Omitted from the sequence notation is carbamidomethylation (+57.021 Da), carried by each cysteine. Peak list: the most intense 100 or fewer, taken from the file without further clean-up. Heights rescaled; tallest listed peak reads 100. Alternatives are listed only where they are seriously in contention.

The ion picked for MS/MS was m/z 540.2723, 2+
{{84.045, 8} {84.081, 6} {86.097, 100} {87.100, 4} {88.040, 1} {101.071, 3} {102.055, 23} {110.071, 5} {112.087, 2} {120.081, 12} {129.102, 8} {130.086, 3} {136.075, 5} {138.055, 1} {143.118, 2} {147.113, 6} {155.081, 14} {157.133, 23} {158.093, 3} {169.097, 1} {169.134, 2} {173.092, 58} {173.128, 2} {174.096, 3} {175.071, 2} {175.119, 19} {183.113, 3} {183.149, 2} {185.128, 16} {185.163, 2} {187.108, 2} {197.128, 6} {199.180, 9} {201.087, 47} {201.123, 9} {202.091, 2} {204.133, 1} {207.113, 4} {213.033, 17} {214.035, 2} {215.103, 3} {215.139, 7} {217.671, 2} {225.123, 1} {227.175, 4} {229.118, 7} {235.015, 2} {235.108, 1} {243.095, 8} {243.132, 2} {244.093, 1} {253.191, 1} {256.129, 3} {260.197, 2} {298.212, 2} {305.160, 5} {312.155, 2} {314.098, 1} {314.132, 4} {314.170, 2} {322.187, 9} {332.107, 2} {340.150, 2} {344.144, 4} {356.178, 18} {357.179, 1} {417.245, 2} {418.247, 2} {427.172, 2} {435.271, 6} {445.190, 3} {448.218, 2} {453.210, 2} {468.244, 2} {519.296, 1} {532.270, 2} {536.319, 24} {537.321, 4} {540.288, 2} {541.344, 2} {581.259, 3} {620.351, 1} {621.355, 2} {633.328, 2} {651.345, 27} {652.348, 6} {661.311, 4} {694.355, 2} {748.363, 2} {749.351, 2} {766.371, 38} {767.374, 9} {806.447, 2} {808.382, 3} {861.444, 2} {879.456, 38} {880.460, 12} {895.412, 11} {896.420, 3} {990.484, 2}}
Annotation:
175.119 → y1
322.187 → y2
435.271 → y3
536.319 → y4
651.345 → y5
766.371 → y6
879.456 → y7
201.087 → b2
314.170 → b3
158.093 → y1-NH3
305.160 → y2-NH3
519.296 → y4-NH3
633.328 → y5-H2O
748.363 → y6-H2O
749.351 → y6-NH3
861.444 → y7-H2O
990.484 → y8-H2O
173.092 → a2
197.128 → TI-H2O internal
201.123 → LD-CO internal
215.139 → TI internal
225.123 → EL-H2O internal
229.118 → LD internal
243.132 → EL internal
314.098 → DDT-H2O internal
332.107 → DDT internal
344.144 → LDD internal
445.190 → LDDT internal
84.045 → imm E-H2O
86.097 → imm L/I
88.040 → imm D
102.055 → imm E
112.087 → imm R-NH3
120.081 → imm F
87.100 → imm L/I isotope
174.096 → a2 isotope
202.091 → b2 isotope
537.321 → y4 isotope
652.348 → y5 isotope
767.374 → y6 isotope
880.460 → y7 isotope
Candidate peptides:
1) AELDDTIFR | secure
Modifications: none
Matched intensity: 68%
Bond coverage: 7 of 8
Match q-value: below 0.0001
From protein: Non-POU domain-containing octamer-binding protein isoform X1 (nono, A0AC58JHG1)
Stretches of unproven order: A1-E2

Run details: Taxonomy: Danio rerio. Conditions of this sample: material: whole brain homogenate. The digesting enzyme was trypsin. Instrument used: Q Exactive.